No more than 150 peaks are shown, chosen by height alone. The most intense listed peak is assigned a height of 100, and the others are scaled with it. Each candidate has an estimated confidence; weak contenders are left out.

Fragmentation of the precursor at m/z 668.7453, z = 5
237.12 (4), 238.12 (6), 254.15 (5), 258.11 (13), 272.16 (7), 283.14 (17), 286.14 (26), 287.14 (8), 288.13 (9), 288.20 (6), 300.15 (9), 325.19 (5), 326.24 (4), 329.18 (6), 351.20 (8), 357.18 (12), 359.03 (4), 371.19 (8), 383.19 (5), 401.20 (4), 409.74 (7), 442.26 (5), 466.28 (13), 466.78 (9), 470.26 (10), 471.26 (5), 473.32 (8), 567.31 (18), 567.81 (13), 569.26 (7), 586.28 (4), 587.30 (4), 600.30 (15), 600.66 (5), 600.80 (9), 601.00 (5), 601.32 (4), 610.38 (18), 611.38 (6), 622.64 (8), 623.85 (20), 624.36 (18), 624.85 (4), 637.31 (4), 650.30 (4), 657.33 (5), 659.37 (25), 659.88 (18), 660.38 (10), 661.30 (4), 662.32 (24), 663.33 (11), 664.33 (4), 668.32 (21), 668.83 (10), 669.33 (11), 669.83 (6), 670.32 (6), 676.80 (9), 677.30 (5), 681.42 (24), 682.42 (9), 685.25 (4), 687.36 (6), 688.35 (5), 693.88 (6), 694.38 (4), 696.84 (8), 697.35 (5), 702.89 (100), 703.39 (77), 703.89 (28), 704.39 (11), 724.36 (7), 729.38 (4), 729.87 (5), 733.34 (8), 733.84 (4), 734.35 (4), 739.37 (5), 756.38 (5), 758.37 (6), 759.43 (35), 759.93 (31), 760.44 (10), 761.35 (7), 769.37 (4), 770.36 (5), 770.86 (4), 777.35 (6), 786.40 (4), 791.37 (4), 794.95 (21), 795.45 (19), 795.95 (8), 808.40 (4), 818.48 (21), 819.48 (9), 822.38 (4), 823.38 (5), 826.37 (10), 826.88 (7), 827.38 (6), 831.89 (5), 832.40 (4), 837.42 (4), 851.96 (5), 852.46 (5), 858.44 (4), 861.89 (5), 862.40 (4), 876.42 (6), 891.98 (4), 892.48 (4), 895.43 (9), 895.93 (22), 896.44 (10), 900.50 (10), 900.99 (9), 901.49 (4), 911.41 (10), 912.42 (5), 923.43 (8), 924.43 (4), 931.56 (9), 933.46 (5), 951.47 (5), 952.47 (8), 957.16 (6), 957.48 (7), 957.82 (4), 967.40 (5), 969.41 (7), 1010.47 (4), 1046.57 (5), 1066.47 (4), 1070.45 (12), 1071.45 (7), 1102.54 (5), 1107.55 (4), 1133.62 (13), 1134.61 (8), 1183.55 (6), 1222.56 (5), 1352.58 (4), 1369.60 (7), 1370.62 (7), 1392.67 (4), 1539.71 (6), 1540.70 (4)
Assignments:
b3 286.14
b4 357.18
b18++ 911.41
b5 470.26
b14++ 696.84
b15-H2O++ 761.35
b15 1539.71
y2 288.20
a4 329.18
b14++ isotope 697.35
a5 442.26
b15++ 770.36
b8 756.38
y18+++ 688.35
b5 isotope 471.26
y12-H2O++ 694.38
b15++ isotope 770.86
y16-H2O++ 891.98
b14 1392.67
y16-H2O++ isotope 892.48
Top hit: VADALTNAVAHVDDM(+15.99)PNALSALSDLHAHK(+58.01)LR (very weak, 30%)

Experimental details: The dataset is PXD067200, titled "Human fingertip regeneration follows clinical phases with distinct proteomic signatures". The material is from Homo sapiens. The sample: material: wound fluid; clinical group: fingertip amputation wound; treatment: silicone finger cap. The enzyme used for digestion was trypsin. Note that the instrument was Q Exactive HF.